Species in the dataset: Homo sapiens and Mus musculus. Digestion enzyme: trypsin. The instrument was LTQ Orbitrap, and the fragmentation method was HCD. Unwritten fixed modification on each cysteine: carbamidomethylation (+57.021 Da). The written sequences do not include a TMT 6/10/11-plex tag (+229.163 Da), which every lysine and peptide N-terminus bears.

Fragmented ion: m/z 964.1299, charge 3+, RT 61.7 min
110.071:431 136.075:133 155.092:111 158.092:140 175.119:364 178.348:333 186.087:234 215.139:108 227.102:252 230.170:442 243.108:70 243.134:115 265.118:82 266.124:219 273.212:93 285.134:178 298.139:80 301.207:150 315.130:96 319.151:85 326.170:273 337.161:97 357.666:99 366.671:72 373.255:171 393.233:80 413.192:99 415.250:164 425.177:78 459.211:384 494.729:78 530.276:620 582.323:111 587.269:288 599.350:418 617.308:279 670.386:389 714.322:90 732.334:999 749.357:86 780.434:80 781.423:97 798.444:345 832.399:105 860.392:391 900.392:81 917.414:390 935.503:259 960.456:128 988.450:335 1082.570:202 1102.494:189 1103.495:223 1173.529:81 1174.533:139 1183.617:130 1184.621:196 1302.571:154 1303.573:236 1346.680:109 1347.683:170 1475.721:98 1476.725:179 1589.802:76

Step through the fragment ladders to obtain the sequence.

Given a precursor m/z of 964.1299 and a charge of 3+, the neutral mass equals 2889.368 Da.

Stepping through the y ions from the C-terminus, beginning from water plus a proton (19.018):
y1 175.119: +156.101 = R
y3 373.255: +198.136 = possibly V + V
y5 599.350: +226.095 = a gap consistent with E + P
y6 670.386: +71.036 = A
y7 798.444: +128.058 = Q
y8 935.503: +137.059 = H
y9 1082.570: +147.067 = F
y10 1183.617: +101.047 = T
y11 1346.680: +163.063 = Y
y12 1475.721: +129.041 = E
Gap between the last y ion and the whole peptide (MH+): 1414.65 = a stretch of undetermined residues

b ions read from the N-terminal end; the starting point is a proton (1.007):
b1 301.207: +300.200 = A with the terminal +229.16
b2 415.250: +114.043 = N
b3 530.276: +115.026 = D
b4 617.308: +87.032 = S
b5 732.334: +115.026 = D
b6 860.392: +128.058 = Q
b7 917.414: +57.022 = G
b8 988.450: +71.036 = A
b9 1102.494: +114.044 = N
b10 1173.529: +71.035 = A
b11 1302.571: +129.042 = E

Given the precursor mass, the b ion at 1302.571 and the y ion at 1475.721 break bonds that are 113.09 apart: L/I

What the steps support is ANDSDQGANAELEYTFHQA{226.095}{198.136}R; they leave the rest open. Any L could be I.

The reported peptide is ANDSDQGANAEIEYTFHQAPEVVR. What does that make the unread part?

226.095: PE, 226.095 by calculation
198.136: VV, 198.137 by calculation
Calculated mass 2889.373 Da; observed 2889.368 Da.

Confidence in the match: firm, 99%
Matched peaks:
175.119  y1
373.255  y3
599.350  y5
670.386  y6
798.444  y7
935.503  y8
1082.570  y9
1183.617  y10
1346.680  y11
1475.721  y12
301.207  b1
415.250  b2
530.276  b3
617.308  b4
732.334  b5
860.392  b6
917.414  b7
988.450  b8
1102.494  b9
1173.529  b10
1302.571  b11
158.092  y1-NH3
582.323  y5-NH3
780.434  y7-H2O
781.423  y7-NH3
714.322  b5-H2O
900.392  b7-NH3
273.212  a1
832.399  a6
960.456  a8
186.087  internal-QG
215.139  internal-EI-CO
227.102  internal-PE
243.108  internal-GAN
243.134  internal-EI
265.118  internal-YT
266.124  internal-HQ
285.134  internal-FH
298.139  internal-APE
315.130  internal-NAE
326.170  internal-PEV
337.161  internal-HQA
413.192  internal-FHQ
110.071  H immonium
136.075  Y immonium
230.170  tag ion
1103.495  b9 isotope
1303.573  b11 isotope
1347.683  y11 isotope